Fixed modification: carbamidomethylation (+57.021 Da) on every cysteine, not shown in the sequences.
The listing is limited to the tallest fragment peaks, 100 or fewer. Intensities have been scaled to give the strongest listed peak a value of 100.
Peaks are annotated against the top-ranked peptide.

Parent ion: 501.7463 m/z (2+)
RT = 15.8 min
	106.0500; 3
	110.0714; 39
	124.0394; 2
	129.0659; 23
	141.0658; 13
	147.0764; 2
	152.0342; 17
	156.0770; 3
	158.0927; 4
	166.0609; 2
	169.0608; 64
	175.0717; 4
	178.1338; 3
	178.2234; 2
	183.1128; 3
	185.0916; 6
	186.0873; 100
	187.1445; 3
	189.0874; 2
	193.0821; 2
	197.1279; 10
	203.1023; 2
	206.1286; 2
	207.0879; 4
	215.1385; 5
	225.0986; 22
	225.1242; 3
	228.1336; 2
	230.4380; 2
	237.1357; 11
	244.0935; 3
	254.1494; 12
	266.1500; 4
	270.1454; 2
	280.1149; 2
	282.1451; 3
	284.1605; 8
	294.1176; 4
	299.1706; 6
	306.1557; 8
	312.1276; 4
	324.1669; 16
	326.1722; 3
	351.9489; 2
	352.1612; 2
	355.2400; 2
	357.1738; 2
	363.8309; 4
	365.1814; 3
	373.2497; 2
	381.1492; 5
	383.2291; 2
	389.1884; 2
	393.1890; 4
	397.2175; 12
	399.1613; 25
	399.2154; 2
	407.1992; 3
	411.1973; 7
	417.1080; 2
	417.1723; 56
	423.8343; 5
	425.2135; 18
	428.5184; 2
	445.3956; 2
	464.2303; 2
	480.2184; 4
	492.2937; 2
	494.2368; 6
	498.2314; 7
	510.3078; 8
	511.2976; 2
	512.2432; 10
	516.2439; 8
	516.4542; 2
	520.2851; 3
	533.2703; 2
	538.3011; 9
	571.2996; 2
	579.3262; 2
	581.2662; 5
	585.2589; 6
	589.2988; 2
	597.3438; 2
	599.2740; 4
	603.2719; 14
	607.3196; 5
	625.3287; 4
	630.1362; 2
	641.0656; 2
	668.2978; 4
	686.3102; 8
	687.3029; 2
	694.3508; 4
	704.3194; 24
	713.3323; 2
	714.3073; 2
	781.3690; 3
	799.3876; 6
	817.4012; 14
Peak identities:
* 106.0500 = y1
* 193.0821 = y2
* 280.1149 = y3
* 417.1723 = y4
* 516.2439 = y5
* 603.2719 = y6
* 704.3194 = y7
* 817.4012 = y8
* 186.0873 = b2
* 299.1706 = b3
* 175.0717 = y2-H2O
* 399.1613 = y4-H2O
* 498.2314 = y5-H2O
* 585.2589 = y6-H2O
* 686.3102 = y7-H2O
* 799.3876 = y8-H2O
* 464.2303 = y9-H2O^2
* 169.0608 = b2-NH3
* 282.1451 = b3-NH3
* 158.0927 = a2
* 187.1445 = int. LT-CO
* 189.0874 = int. TS
* 197.1279 = int. LT-H2O
* 207.0879 = int. HS-H2O
* 215.1385 = int. LT
* 225.0986 = int. HS
* 237.1357 = int. VH
* 294.1176 = int. HSS-H2O
* 306.1557 = int. SVH-H2O
* 312.1276 = int. HSS
* 324.1669 = int. SVH
* 411.1973 = int. SVHS
* 425.2135 = int. TSVH
* 110.0714 = imm(H)
Putative peptide: GQLTSVHSSS
Est. probability: 99%
Close rivals: n/a
Calculated mass: 1001.4778 Da
Share of listed intensity explained: 66%
Precursor neutral mass: 1001.478 Da

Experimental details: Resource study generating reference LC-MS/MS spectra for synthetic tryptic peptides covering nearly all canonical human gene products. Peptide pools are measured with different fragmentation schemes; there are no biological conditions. Sample conditions: run type: standard. Fragmentation = HCD. The peptides are synthetic standards.